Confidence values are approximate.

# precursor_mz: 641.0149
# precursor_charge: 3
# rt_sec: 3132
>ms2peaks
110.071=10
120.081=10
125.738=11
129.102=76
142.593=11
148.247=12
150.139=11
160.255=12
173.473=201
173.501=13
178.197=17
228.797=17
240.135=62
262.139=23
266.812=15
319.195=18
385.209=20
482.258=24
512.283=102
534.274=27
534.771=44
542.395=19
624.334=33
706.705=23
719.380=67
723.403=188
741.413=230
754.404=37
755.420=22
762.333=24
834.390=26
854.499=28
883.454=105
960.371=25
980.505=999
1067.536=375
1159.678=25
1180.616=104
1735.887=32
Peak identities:
  262.139 y2 +DK
  512.283 y4 +HL
  754.404 y6 +LE
  883.454 y7 +E
  980.505 y8 +P
  1067.536 y9 +S
  534.274 y9^2
  1180.616 y10 +I
  741.413 b7
  854.499 b8 +I
  129.102 y1-H2O
  240.135 b2-H2O
  482.258 b4-H2O
  624.334 b6-H2O
  723.403 b7-H2O
  385.209 internal EIAA
  110.071 immonium H
ID: EKEIAAVISPELEHLDK (confidence 90%)
Elemental formula: C85H141N21O29
Precursor mass error: +1.3 ppm
Explained intensity: 79%
Bond coverage: 7 of 16
Protein: E3 ubiquitin-protein ligase RNF213 (RNF213, Q63HN8)
Location: 4678-4694
Observed mass: 1920.023 Da
Order not fixed by the main ion series: E1-V7, L12-E13, H14-L15, D16-K17

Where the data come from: Sample source (organism): Homo sapiens. Peptides presented by HLA-DQ8 were immunopurified from one EBV-transformed B lymphoblastoid cell line to identify linear, spliced and modified peptides. The design is a single sample split into HPLC fractions, with no comparison between conditions. Sample conditions: material: B lymphoblastoid cells (EBV-transformed), HLA-DQ8 immunopurified peptides; extract: anti-HLA-DQ immunoaffinity, acid elution. The analysis was done without digesting the sample with a protease. MS used: Orbitrap Fusion.